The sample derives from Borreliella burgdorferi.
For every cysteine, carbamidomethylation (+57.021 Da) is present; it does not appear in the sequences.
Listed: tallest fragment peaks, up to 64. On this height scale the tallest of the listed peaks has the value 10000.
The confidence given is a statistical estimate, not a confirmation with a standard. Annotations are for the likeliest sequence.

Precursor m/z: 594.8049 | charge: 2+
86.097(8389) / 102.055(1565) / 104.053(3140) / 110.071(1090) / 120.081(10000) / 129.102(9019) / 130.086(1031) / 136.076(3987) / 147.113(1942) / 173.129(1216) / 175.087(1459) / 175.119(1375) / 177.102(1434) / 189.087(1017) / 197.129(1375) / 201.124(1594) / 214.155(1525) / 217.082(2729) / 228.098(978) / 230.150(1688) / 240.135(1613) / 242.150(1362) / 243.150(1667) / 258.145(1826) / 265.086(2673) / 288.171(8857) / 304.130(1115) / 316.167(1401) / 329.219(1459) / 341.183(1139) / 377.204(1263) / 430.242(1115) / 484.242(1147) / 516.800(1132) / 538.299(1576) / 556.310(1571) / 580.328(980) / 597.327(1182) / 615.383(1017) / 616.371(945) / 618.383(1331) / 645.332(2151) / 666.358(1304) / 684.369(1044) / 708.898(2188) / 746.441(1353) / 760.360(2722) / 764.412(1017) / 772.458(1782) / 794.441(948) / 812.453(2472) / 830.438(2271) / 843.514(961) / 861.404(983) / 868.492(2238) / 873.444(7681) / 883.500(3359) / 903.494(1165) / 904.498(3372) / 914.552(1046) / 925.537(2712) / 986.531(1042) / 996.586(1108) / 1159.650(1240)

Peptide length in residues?
Length: 10 residues.

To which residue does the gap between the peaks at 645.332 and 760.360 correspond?
The residue matching the gap of 115.028 is aspartate (D), residue mass 115.027.

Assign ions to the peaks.
y1	175.12
y6	645.33
y7	760.36
y8	873.44
y9	986.53
b2	316.17
a1	175.09
a2	288.17
L/I immonium	86.10
E immonium	102.06

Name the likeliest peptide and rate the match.
W[Oxidation]ILDNVEGAR
Match confidence: 0.99